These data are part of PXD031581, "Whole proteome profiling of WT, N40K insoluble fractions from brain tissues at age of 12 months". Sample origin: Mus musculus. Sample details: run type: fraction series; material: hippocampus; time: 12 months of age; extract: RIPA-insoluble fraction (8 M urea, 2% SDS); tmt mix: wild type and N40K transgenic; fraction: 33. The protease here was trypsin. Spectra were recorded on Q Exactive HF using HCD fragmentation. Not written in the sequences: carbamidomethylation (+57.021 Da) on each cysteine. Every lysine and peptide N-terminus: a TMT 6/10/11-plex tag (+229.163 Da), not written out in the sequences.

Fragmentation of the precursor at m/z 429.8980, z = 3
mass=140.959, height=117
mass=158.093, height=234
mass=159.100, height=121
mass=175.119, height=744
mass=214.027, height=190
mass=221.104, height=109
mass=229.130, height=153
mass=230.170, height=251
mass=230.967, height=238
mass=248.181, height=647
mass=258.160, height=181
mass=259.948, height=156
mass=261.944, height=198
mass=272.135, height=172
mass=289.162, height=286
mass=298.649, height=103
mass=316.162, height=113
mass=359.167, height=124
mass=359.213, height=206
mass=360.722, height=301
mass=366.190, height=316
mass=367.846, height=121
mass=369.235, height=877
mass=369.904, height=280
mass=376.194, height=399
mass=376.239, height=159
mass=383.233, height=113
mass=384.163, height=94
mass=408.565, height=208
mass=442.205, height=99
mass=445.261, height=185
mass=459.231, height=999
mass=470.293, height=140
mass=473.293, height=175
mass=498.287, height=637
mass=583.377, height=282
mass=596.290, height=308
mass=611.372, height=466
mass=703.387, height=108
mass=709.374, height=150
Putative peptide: ERLHM[+15.9949]SNR, almost certain
Elemental formula: C49[13C]4H91N18[15N]O16S
Precursor error: +0.4 ppm
Share of listed intensity explained: 51%
Backbone bonds with an ion: 6 of 7
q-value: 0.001
Organism: Mus musculus
Fragment ions:
175.119  y1
289.162  y2
376.194  y3
359.213  b1
258.160  b2²⁺
383.233  b4²⁺
158.093  y1-NH3
272.135  y2-NH3
359.167  y3-NH3
459.231  y4-CH4SO
596.290  y5-CH4SO
709.374  y6-CH4SO
498.287  b2-NH3
611.372  b3-NH3
408.565  prec-CH4SO³⁺
230.170  whole tag